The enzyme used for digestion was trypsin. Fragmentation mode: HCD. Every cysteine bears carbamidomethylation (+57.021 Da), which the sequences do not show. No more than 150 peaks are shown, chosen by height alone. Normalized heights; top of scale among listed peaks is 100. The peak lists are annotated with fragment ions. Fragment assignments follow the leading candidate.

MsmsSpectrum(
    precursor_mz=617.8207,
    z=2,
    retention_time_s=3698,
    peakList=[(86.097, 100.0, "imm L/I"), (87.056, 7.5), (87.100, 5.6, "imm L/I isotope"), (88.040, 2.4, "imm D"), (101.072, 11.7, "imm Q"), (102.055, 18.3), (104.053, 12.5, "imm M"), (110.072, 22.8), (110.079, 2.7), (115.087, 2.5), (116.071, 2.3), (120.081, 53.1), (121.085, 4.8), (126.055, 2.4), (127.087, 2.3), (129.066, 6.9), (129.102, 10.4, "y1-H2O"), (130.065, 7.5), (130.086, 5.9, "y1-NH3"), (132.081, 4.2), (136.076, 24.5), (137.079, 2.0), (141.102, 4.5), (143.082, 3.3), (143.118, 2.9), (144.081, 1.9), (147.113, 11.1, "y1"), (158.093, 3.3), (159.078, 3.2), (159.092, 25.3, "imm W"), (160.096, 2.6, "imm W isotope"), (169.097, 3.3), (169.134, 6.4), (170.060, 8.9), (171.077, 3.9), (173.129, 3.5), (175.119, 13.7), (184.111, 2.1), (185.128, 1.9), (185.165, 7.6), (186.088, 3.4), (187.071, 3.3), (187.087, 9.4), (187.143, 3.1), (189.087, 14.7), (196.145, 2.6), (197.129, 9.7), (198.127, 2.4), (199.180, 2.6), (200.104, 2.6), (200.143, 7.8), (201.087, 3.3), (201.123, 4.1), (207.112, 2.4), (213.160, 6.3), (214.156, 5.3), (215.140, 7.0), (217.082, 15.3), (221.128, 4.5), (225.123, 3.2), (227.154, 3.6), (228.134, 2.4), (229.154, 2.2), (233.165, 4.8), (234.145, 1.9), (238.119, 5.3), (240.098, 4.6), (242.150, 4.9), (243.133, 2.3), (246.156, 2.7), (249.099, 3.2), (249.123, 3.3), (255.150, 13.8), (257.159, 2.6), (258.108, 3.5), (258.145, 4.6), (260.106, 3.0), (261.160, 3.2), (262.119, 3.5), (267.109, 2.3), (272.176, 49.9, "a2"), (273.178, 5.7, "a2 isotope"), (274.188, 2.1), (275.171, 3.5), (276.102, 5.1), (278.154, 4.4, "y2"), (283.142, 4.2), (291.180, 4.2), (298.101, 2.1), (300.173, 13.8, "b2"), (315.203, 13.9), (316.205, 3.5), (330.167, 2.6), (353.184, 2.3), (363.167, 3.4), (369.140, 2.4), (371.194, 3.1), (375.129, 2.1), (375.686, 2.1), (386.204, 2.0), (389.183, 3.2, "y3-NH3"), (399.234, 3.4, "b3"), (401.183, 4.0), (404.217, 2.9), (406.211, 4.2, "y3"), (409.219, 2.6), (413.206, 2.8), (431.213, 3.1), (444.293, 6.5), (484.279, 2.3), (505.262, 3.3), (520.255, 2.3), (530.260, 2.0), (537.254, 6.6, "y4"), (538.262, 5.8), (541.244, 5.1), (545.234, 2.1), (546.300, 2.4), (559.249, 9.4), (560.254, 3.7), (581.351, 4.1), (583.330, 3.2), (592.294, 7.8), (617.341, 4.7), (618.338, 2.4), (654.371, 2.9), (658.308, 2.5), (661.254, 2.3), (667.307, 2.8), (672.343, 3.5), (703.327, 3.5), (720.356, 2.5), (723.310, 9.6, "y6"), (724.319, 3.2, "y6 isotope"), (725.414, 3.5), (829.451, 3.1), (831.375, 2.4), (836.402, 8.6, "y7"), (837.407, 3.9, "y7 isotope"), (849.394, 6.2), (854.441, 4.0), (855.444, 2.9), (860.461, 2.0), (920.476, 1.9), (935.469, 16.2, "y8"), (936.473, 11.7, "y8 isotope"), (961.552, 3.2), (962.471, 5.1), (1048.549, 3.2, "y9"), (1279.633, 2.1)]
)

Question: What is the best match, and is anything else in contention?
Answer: WIVLADMQMK
Reliability: 0.99

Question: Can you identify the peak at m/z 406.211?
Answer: Assignment for m/z 406.211: y3, i.e. the last 3 residues (QMK), charge 1+.

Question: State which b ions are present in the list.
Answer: b2 and b3.

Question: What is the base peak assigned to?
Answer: What appears at m/z 86.097 is imm L/I, namely the immonium ion of leucine or isoleucine.